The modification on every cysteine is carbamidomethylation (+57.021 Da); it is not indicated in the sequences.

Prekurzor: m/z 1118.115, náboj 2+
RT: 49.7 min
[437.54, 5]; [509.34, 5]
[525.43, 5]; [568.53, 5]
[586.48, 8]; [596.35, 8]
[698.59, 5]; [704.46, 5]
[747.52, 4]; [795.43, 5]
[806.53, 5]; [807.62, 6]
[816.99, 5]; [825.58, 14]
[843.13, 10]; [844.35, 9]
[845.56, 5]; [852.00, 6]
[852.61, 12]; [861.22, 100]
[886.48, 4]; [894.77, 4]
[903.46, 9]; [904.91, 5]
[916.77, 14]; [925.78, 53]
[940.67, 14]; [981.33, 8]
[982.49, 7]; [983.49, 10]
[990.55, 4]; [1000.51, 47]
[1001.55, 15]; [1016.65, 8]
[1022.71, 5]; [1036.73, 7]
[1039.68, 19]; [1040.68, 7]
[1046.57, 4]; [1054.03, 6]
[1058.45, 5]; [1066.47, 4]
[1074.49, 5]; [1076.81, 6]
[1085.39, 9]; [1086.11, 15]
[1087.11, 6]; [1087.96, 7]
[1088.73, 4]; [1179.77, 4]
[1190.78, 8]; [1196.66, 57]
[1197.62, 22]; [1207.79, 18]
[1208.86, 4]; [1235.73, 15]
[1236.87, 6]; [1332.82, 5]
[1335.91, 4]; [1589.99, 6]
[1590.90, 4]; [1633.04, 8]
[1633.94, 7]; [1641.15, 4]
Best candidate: KKEEAPSLRPVPPPISGGGYR (confidence 0.99)
Calculated mass: 2234.2172 Da
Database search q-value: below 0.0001
Organism: Bos taurus
Precursor neutral mass: 2234.215 Da
Peak labels:
509.34 y_5
596.35 y_6 +S
806.53 y_8 +PI
903.46 y_9 +P
1000.51 y_10 +P
1196.66 y_12 +PV
825.58 y_16^2+
861.22 y_17^2+ +A
925.78 y_18^2+ +E
586.48 b_5
1039.68 b_9
1235.73 b_11 +PV
1332.82 b_12 +P
886.48 y_9-NH3
983.49 y_10-NH3
916.77 y_18-H2O^2+
940.67 b_19-H2O^2+
1207.79 a_11
1001.55 y_10 M+1
1040.68 b_9 M+1
1197.62 y_12 M+1
1236.87 b_11 M+1

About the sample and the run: Sample: Bos taurus. Recorded for this sample: material: follicular fluid extracellular vesicles; setting: small antral follicles 3-6 mm; extract: SDS-PAGE 10 bands, in-gel trypsin digest. Digestion: trypsin. Data acquired on LTQ Orbitrap Velos. Fragment tolerance: 0.5 m/z.